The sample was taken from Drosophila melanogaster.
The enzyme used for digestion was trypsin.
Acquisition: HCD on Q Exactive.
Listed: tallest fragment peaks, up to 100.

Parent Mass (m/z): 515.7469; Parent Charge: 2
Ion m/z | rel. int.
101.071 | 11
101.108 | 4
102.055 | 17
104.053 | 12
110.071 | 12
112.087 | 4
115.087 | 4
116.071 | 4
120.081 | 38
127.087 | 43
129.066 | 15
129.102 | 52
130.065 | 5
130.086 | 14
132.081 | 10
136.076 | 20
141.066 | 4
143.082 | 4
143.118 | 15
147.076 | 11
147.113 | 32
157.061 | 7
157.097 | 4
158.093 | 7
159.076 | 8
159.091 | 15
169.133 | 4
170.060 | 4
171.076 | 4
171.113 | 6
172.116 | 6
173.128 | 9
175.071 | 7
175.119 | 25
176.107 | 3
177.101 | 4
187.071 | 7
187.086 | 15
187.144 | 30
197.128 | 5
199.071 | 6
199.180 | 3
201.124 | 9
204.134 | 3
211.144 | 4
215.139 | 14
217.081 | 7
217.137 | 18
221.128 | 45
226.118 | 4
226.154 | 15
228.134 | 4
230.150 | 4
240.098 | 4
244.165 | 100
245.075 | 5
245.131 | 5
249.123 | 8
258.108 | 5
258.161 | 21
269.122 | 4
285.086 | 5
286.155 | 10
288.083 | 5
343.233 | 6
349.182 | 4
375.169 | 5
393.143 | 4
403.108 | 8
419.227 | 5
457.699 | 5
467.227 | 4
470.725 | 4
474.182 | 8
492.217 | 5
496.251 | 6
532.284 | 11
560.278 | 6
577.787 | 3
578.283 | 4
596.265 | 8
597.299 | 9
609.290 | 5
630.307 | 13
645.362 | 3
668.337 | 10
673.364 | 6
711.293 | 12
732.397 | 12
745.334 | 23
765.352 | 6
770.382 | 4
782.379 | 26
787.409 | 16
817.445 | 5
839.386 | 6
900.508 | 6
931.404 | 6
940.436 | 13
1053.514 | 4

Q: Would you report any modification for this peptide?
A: Yes, it is modified: deamidation on N4.

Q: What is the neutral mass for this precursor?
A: M = (m/z − 1.00728) × 2 = 1029.479 Da.

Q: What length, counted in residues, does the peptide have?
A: Length: 9 residues.

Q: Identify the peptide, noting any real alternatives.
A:
1. VWDN[+0.9840]GDVPK (confidence 90%)

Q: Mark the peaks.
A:
y2	244.165
y1-H2O	129.102
y1	147.113
y7	745.334
a2	258.161
y2-H2O	226.154
immonium W	159.091
y1-NH3	130.086
y6	630.307
b2	286.155
int DN[+0.9840]GD	403.108
y3	343.233
y8-NH3^2+	457.699
int DN[+0.9840]G	288.083
immonium K	101.108

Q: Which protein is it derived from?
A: rRNA methyltransferase 2, mitochondrial (Mrm2, Q9VDT6), residues 202 to 210.

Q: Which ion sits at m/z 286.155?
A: m/z 286.155 is identified as b2, representing the first 2 residues (VW), charge 1+.